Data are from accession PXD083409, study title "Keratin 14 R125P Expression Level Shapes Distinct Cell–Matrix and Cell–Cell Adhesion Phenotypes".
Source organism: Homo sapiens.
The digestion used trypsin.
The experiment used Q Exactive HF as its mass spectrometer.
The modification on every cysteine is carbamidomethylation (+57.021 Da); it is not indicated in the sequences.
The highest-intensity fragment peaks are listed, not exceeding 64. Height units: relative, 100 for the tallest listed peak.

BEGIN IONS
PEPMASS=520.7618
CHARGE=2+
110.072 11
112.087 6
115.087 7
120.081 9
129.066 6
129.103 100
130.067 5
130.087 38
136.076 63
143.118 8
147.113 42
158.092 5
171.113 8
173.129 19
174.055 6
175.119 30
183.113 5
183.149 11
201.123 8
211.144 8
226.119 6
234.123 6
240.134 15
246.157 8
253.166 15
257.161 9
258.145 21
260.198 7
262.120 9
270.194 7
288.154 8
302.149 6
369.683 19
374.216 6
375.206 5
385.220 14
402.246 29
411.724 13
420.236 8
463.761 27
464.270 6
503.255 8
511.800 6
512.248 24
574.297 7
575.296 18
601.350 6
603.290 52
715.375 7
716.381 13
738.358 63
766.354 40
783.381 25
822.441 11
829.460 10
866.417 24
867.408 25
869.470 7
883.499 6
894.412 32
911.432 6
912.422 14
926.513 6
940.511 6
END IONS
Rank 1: IRDW[+31.9898]YQK - 90%
Taxon: Homo sapiens; Precursor neutral mass: 1039.509 Da; Order not fixed by the main ion series: I1-R2
Matched peaks: 112.087 is immonium R-NH3 | 129.103 is y(1)-H2O | 130.087 is y(1)-NH3 | 136.076 is immonium Y | 147.113 is y(1) | 253.166 is b(2)-NH3 | 257.161 is y(2)-H2O | 258.145 is y(2)-NH3 | 270.194 is b(2) | 302.149 is b(4)++ | 385.220 is b(3) | 512.248 is precursor-NH3++ | 575.296 is a(4) | 603.290 is b(4) | 738.358 is a(5) | 766.354 is b(5) | 866.417 is a(6) | 894.412 is b(6)